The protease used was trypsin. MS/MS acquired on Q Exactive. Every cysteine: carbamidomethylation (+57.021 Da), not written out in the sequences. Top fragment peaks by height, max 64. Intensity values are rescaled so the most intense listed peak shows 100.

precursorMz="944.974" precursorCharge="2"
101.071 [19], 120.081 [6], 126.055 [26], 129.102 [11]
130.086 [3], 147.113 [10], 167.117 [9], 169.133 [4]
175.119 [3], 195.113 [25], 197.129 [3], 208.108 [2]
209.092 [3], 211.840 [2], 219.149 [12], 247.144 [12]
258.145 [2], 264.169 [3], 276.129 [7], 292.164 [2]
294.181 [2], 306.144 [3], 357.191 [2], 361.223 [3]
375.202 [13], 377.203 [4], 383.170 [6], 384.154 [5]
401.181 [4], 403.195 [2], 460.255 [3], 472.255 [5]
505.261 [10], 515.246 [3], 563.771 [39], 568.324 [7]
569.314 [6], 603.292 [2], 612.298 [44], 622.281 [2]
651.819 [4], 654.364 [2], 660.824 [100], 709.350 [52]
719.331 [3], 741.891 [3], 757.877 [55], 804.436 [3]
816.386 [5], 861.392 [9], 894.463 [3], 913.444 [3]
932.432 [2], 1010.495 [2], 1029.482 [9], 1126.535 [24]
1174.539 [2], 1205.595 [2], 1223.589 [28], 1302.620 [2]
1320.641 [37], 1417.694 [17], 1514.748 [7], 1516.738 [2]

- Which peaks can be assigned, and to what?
  101.071 Q immonium, 120.081 F immonium, 129.102 y1-H2O, 130.086 y1-NH3, 147.113 y1, 167.117 int. PP-CO, 195.113 int. PP, 219.149 a2, 247.144 b2, 258.145 y2-H2O, 292.164 int. PPP, 357.191 b3-H2O, 375.202 b3, 377.203 y3, 460.255 int. PPPPA, 472.255 b4, 505.261 y5, 515.246 y11^2+, 563.771 y12^2+, 603.292 y13-H2O^2+, 612.298 y13^2+, 651.819 y14-H2O^2+, 660.824 y14^2+, 709.350 y15^2+, 757.877 y16^2+, 861.392 y9, 932.432 y10, 1029.482 y11, 1126.535 y12, 1223.589 y13, 1302.620 y14-H2O, 1320.641 y14, 1417.694 y15, 1514.748 y16

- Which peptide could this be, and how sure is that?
  VFQPPPPPPAPSGDGATEK [secure, 99%]